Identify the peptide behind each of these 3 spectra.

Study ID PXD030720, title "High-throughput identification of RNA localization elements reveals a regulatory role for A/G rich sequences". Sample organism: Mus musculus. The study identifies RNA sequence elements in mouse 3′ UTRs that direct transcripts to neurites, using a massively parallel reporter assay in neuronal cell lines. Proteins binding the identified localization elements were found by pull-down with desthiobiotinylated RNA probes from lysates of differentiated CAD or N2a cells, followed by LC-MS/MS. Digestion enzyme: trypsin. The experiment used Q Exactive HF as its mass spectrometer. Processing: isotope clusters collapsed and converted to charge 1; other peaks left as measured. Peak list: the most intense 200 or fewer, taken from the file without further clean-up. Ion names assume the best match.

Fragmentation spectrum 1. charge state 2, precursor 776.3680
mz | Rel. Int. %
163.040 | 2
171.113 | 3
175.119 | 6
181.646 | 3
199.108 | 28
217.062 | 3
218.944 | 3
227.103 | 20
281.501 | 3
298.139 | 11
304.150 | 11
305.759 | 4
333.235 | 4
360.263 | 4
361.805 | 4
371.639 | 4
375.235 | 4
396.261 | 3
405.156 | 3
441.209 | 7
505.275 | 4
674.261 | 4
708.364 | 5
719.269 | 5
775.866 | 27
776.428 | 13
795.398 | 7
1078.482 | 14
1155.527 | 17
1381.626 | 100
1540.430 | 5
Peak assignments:
171.113: b2
199.108: internal PT
227.103: internal PE
298.139: internal APE
304.150: y3
441.209: y4
708.364: y7
795.398: y8
1155.527: y12
1381.626: y14
Proposed sequence: VAPEASSDSPGLHPTS
Confidence in the match: very likely
Lower-ranked matches: nothing close
Matched intensity: 63%; From protein: Mitochondrial tRNA-specific 2-thiouridylase 1 (Trmu, Q9DAT5); Order taken from the database: V1-A2, P3-E4, A5-D8, P10-L12, P14-S16

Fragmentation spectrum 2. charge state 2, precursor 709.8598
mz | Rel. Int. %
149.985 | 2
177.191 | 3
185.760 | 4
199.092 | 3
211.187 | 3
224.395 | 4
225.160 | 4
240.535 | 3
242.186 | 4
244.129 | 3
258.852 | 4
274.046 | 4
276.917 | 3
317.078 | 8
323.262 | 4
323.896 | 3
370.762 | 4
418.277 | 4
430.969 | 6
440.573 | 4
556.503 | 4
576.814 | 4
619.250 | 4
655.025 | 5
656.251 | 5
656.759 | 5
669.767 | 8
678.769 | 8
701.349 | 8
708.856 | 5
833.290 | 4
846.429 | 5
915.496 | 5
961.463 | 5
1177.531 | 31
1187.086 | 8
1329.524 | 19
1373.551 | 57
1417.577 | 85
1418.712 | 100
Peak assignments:
225.160: b2-NH3
242.186: b2
244.129: y2-NH3
701.349: b6
846.429: y7
961.463: y8
1177.531: y10
1418.712: prec
Proposed sequence: KITDDQQESLNK
Confidence in the match: very likely
Lower-ranked matches: nothing close
Matched intensity: 35%; From protein: Lupus La protein homolog (Ssb, P32067); Order taken from the database: K1-I2, T3-D4, Q7-K12

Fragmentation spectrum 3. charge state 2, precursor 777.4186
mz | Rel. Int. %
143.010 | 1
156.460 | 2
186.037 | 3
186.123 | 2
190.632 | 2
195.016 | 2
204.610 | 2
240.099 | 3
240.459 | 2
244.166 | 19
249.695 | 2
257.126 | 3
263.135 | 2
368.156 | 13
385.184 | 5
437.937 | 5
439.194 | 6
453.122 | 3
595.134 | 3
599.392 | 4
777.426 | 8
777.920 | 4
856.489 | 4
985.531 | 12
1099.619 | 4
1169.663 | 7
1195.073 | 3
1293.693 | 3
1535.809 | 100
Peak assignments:
240.099: b2-NH3
244.166: y2
257.126: b2
368.156: b3-NH3
385.184: b3
439.194: b4-NH3
599.392: y6
856.489: y8
985.531: y9
1169.663: y11
Proposed sequence: QQQALEEQGLGKPK
Confidence in the match: very likely
Lower-ranked matches: nothing close
Matched intensity: 33%; From protein: Calmodulin-regulated spectrin-associated protein 1 (Camsap1, A2AHC3); Order taken from the database: A4-L5, E7-Q8, G9-K12, P13-K14